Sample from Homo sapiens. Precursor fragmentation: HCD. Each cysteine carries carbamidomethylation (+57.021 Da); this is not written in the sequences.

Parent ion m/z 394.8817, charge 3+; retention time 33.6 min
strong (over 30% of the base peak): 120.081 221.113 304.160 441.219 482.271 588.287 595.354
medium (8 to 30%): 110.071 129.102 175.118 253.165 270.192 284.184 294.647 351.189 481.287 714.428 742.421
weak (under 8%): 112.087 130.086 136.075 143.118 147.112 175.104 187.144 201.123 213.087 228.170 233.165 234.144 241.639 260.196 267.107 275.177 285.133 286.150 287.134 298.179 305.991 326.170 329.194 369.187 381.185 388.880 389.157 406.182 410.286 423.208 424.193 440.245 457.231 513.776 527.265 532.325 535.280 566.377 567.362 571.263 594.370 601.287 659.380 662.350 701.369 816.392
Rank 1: LRPN(+0.98)LFHER
Probability: 0.99
Calculated monoisotopic mass: 1181.6305 Da; Precursor error: -6.1 ppm; Share of listed intensity explained: 87%; Bonds covered: 8 of 8; From protein: Thioredoxin domain-containing protein 3 (NME8, Q8N427); Residues: 322-330; Precursor neutral mass: 1181.623 Da; Order not fixed by the main ion series: none
Assigned peaks: 110.071 (H immonium); 112.087 (R-NH3 immonium); 120.081 (F immonium); 175.118 (y1); 213.087 (int(PN(+0.98))); 221.113 (y3++); 241.639 (b4++); 253.165 (b2-NH3); 267.107 (int(HE)); 270.192 (b2); 285.133 (int(FH)); 286.150 (y2-H2O); 287.134 (y2-NH3); 294.647 (y4++); 298.179 (b5++); 304.160 (y2); 326.170 (int(PN(+0.98)L)); 351.189 (y5++); 369.187 (int(RPN(+0.98))); 388.880 (prec-H2O+++); 423.208 (y3-H2O); 424.193 (y3-NH3); 440.245 (b7++); 441.219 (y3); 457.231 (y7++); 482.271 (b4); 535.280 (y8++); 567.362 (a5); 571.263 (y4-NH3); 588.287 (y4); 595.354 (b5); 701.369 (y5); 714.428 (a6); 742.421 (b6); 816.392 (y6)